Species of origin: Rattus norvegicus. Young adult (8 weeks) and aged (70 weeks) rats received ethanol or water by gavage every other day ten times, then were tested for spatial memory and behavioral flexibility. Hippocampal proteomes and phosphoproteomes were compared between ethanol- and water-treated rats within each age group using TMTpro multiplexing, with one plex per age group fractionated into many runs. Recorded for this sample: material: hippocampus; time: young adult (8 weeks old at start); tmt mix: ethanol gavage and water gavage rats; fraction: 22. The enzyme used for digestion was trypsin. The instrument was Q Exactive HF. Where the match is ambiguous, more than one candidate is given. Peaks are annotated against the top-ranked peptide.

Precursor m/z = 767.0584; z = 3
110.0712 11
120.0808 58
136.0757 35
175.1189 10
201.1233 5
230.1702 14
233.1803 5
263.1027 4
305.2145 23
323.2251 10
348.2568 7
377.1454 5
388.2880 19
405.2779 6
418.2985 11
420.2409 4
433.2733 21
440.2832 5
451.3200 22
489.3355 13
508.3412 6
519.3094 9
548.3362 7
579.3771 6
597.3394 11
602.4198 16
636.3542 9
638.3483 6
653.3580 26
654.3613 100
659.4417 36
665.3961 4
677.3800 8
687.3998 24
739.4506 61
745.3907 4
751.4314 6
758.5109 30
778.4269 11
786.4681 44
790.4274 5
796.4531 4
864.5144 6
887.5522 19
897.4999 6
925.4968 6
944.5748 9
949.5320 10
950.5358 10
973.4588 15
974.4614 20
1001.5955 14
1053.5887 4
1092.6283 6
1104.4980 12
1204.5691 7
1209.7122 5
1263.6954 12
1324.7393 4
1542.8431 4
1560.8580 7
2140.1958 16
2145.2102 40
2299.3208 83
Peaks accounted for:
120.0808,F immonium
136.0757,Y immonium
175.1189,y1
305.2145,tag ion
420.2409,b1
519.3094,b2
687.3998,b4
786.4681,b5
949.5320,b6
950.5358,b6 M+1
973.4588,y8
1104.4980,y9
Peptide candidates: {"(+304.21)-DVPAVYFVMPTEENIDR": "99%"}
Modified residues: a TMTpro tag on the N-terminus
Theoretical neutral mass: 2298.1527 Da
Precursor mass error: +0.3 ppm
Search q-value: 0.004
Protein: Sec1 family domain-containing protein 1 (Scfd1, Q62991)
Observed mass: 2298.153 Da
Order not fixed by the main ion series: P3-A4, F7-V8, P10-D16